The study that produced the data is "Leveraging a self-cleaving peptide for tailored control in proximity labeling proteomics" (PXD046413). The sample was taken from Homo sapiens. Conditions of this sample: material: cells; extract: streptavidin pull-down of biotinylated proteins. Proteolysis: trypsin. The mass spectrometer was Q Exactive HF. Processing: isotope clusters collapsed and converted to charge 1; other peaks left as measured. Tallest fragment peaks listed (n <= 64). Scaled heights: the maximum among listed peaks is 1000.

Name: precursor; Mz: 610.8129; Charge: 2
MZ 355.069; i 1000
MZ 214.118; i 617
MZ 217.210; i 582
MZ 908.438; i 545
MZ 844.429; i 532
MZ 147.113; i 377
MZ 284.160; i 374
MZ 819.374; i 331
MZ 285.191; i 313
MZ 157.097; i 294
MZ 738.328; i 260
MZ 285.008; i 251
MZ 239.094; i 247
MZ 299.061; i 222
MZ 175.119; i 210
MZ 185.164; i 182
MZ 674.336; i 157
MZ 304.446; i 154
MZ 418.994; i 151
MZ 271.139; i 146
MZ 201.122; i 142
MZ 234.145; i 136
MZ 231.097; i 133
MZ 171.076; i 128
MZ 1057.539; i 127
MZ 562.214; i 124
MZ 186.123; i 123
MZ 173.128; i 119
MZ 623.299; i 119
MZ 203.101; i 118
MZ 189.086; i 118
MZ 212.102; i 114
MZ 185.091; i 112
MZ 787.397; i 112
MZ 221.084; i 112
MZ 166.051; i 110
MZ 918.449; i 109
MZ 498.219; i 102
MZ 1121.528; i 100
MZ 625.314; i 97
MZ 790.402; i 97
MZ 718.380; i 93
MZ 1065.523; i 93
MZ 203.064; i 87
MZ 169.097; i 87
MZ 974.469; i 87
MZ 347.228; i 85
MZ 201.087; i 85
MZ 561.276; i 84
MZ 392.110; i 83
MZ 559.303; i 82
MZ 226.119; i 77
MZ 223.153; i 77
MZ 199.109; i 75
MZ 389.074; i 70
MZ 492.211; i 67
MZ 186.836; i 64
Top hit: VGGVGIDM[Oxidation]EISK (confident)
Error: -0.5 ppm | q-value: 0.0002 | Protein's organism: Homo sapiens | Measured neutral mass: 1219.611 Da | Cleavage: one end was not made by the enzyme
Identified fragments:
- 147.113: y(1)+
- 157.097: b(2)+
- 186.123: a(3)+
- 214.118: b(3)+
- 234.145: y(2)+
- 271.139: internal-GGVG
- 347.228: y(3)+
- 392.110: internal-DM[Oxidation]E
- 561.276: y(11)++
- 674.336: y(6)-CH4SO+
- 738.328: y(6)+
- 908.438: y(8)+